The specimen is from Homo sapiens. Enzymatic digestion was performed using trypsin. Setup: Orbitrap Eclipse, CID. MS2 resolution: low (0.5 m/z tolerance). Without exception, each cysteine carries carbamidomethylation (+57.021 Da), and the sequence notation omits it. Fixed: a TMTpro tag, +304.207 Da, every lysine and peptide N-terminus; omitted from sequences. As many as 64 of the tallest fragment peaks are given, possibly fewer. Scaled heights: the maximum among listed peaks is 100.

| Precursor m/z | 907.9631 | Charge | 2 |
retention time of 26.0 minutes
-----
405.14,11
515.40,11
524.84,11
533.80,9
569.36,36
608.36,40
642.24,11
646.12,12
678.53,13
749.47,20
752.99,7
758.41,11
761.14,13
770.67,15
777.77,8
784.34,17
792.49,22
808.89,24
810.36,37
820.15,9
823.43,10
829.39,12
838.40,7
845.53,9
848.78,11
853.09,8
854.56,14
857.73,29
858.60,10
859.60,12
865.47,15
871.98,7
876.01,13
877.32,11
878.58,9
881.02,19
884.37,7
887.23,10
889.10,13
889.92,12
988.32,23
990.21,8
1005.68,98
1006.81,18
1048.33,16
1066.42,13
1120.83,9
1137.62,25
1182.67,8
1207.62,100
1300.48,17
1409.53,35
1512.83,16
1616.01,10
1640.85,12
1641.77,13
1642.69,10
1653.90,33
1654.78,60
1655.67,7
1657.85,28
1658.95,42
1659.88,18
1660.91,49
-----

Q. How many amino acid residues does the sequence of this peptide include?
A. It contains 13 residues.

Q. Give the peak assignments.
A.
515.40	y4
608.36	b3
678.53	y5
749.47	y6
792.49	b5-H2O
810.36	b5
877.32	y7
1005.68	y8
1006.81	y8 M+1
1066.42	b7
1137.62	b8
1207.62	y10
1300.48	b9
1409.53	y12
1512.83	b11
1640.85	b12
1641.77	b12 M+1

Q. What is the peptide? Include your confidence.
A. TSDSDQQAYLVQR [confident]